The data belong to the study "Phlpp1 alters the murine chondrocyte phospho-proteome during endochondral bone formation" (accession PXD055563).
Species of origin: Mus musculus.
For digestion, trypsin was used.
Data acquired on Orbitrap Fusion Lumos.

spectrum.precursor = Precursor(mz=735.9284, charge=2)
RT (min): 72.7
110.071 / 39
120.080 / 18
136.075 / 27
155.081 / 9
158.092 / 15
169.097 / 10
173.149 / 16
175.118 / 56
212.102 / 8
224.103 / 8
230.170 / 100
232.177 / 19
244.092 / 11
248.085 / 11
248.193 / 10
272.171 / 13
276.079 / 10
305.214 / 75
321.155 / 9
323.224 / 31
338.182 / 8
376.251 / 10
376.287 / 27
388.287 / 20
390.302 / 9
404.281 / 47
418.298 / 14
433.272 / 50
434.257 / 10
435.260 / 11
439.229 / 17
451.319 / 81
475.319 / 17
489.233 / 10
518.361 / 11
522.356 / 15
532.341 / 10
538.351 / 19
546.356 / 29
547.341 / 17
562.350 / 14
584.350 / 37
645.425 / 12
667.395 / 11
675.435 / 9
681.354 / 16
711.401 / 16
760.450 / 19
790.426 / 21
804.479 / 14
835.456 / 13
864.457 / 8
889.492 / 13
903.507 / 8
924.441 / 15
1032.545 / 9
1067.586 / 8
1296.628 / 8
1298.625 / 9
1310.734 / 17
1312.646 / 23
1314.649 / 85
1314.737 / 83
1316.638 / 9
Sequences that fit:
  (+304.21)-QLVDEMK(+304.21) (confidence 0.98)
Mods: a TMTpro tag on the N-terminus and a TMTpro tag on K7
Molecular formula: C52[13C]14H113N11[15N]4O19S
Calculated mass: 1469.8409 Da
Error: +0.9 ppm
Intensity explained: 22%
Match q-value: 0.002
Protein: Structural maintenance of chromosomes flexible hinge domain-containing protein 1 (Smchd1, Q6P5D8)
Taxon: Mus musculus
Order taken from the database: none
Fragment assignments: 451.319 is y1; 711.401 is y3; 433.272 is b1; 546.356 is b2; 645.425 is b3; 760.450 is b4; 889.492 is b5; 518.361 is a2; 305.214 is tag ion